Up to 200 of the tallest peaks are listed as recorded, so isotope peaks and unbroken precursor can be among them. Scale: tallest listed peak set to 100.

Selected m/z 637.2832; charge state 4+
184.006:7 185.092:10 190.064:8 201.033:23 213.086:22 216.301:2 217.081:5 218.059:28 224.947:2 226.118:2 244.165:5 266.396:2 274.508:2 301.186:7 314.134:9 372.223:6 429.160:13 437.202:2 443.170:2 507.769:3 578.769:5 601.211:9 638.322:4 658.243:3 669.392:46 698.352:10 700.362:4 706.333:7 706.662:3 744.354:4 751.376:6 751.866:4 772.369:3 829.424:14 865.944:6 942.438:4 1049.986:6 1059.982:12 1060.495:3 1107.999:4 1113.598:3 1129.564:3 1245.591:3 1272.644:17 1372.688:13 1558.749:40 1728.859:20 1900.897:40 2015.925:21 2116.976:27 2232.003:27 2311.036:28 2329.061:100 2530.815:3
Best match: GC(cam)PDTDGDGIADKDDK(cam)C(cam)PTVAGPK, probability 70%; alternatively GC(cam)PDTDGDGIADKDD(cam)KC(cam)PTVAGPK, probability 15%
The site of the modification is ambiguous.
Neutral mass: 2545.104 Da
Explained peaks for the first candidate: 185.092 is int(PD-28); 190.064 is a2; 213.086 is int(PD); 217.081 is int(DT); 218.059 is b2; 226.118 is int(AGP); 244.165 is y2; 301.186 is y3; 314.134 is int(PDT); 372.223 is y4; 429.160 is int(PDTD); 507.769 is y9^2; 601.211 is int(PDTDGD); 669.392 is y7; 706.333 is y20^3; 706.662 is y20^3 iso1; 744.354 is y13^2; 829.424 is y8; 942.438 is y18-17^2; 1049.986 is y20-18^2; 1107.999 is y21-17^2; 1129.564 is y10; 1372.688 is y12; 1558.749 is y14; 1728.859 is y16; 1900.897 is y18; 2015.925 is y19; 2116.976 is y20; 2232.003 is y21; 2311.036 is y22-18; 2329.061 is y22

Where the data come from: The origin of the sample is Flavobacterium johnsoniae. Sample conditions: strain: CJ1827 (streptomycin-resistant derivative of ATCC 17061); material: cell lysate; medium: Casitone Yeast Extract (CYE); extract: anti-GFP co-immunoprecipitation after DSSO cross-linking. Digested with trypsin. Run on Q Exactive Plus. Where isotope peaks gave a fragment's charge, it was converted to its singly charged m/z.